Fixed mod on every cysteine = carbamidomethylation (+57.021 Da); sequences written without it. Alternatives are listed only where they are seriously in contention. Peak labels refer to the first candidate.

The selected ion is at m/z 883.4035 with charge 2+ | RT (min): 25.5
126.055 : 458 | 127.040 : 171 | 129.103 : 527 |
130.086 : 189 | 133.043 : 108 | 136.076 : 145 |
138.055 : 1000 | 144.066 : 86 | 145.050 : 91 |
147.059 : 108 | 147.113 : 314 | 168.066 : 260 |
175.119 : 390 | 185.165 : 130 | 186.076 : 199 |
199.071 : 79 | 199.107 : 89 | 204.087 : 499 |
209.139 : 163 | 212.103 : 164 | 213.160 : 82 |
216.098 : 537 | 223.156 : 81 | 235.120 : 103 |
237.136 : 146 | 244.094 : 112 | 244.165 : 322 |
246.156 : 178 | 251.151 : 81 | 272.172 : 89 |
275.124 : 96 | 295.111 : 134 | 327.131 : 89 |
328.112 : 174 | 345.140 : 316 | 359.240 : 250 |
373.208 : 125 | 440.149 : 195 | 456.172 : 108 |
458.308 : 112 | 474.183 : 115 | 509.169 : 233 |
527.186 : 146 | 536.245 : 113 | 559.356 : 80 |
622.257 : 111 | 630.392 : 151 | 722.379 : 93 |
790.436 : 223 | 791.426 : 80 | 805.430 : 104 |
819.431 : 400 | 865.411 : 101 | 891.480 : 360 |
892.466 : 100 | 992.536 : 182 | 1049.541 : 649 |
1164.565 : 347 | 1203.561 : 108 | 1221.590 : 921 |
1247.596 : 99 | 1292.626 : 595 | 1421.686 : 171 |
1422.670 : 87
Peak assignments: y(1) +R = 175.119; y(2) +A = 246.156; y(3) +L = 359.240; y(4) +V = 458.308; y(5) +T = 559.356; y(6) +A = 630.392; y(8) +TC = 891.480; y(10) +GT = 1049.541; y(11) +D = 1164.565; y(12) +G = 1221.590; y(13) +A = 1292.626; b(2) +TN = 216.098; b(3) +E = 345.140; b(4) +Q[+0.9840] = 474.183; b(2)-NH3 = 199.071; b(3)-H2O = 327.131; b(3)-NH3 = 328.112; b(4)-H2O = 456.172; VL-CO internal = 185.165; VL internal = 213.160; NE internal = 244.094; Imm-C(cam) = 133.043
Peptide matches:
* TNEQ[+0.9840]AGDGTTCATVLAR: secure
Monoisotopic mass: 1764.7948 Da
Explained intensity: 42%
Cleavages seen: 13 of 16
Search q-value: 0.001
Measured neutral mass: 1764.792 Da
Residues whose order the peaks leave open: T1-N2, G8-T9, T10-C11

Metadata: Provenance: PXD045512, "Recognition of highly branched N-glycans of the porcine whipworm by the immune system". The biological material was derived from Trichuris suis. The protein sample was treated with trypsin for digestion. Which instrument? Q Exactive.